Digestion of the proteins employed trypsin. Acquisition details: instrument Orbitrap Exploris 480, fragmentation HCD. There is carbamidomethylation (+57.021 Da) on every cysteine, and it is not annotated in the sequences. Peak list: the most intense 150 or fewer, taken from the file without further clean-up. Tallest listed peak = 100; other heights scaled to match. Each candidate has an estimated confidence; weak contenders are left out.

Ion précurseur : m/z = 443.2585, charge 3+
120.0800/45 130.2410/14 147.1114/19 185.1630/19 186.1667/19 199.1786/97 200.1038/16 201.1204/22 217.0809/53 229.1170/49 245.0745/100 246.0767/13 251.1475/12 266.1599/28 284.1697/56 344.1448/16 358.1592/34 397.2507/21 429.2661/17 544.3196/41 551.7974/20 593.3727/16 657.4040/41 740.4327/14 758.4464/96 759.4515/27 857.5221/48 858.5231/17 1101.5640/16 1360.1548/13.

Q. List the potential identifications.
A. LLDEVTLFLHK (confidence 0.95)

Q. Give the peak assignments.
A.
immonium F	120.08
y_1	147.11
a_2	199.18
internal VT	201.12
internal DE-28	217.08
internal LD	229.12
internal DE	245.07
internal DE isotope	246.08
internal LH	251.15
y_2-18	266.16
y_2	284.17
internal DEV	344.14
internal LDE	358.16
y_3	397.25
y_7^2	429.27
y_4	544.32
y_5	657.40
y_6-18	740.43
y_6	758.45
y_6 isotope	759.45
y_7	857.52
y_7 isotope	858.52
y_9	1101.56

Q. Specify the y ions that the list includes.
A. y1, y2, y3, y4, y5, y6, y7 and y9.

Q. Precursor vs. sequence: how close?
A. The mass error is -0.8 ppm, as the calculated m/z is 443.2589.

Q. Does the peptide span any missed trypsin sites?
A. It has none.

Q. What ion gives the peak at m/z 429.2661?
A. m/z 429.2661 is y_7^2: the last 7 residues (VTLFLHK), charge 2+.